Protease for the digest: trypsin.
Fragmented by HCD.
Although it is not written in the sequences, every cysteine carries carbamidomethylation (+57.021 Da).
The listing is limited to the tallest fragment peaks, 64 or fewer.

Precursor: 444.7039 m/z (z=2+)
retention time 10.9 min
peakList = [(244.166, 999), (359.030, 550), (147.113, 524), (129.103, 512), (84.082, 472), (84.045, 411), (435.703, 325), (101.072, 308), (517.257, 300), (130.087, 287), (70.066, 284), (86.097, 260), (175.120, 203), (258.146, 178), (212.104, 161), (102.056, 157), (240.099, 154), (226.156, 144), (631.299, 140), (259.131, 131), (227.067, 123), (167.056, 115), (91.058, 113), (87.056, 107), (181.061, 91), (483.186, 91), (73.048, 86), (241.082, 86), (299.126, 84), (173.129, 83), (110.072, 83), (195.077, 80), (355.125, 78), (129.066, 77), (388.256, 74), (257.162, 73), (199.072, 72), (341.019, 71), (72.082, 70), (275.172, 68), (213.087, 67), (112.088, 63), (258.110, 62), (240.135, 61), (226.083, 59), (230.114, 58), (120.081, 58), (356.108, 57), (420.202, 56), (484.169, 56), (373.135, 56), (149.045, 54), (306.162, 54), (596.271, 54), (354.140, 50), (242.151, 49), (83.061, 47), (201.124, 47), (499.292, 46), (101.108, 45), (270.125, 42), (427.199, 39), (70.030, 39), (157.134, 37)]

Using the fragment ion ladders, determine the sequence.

Precursor neutral mass is 887.393 Da (m/z 444.7039, charge state 2+).

y ions read from the C-terminal end; the starting point is water plus a proton (19.018):
y1 175.120: +156.102 = R
y2 306.162: +131.042 = M
y3 420.202: +114.040 = N
y4 517.257: +97.055 = P
y5 631.299: +114.042 = N
From the end of the y ladder to the whole peptide (MH+): 257.10 = possibly A + W, or C(+57.02) + P, or E + Q

That gives [257.10]NPNMR; these steps do not settle the rest.

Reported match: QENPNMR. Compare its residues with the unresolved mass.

257.10 = QE (calculated 257.101)
Whole peptide: calculated 887.392 Da, measured 887.393.

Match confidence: confident
Ion assignments:
- 175.120: y1
- 306.162: y2
- 420.202: y3
- 517.257: y4
- 259.131: y4^2
- 631.299: y5
- 258.110: b2
- 240.099: b2-18
- 241.082: b2-17
- 354.140: b3-18
- 355.125: b3-17
- 101.072: a1
- 230.114: a2
- 435.703: p-18^2
- 70.066: imm. P
- 84.045: imm. E-18
- 87.056: imm. N
- 102.056: imm. E
- 112.088: imm. R-17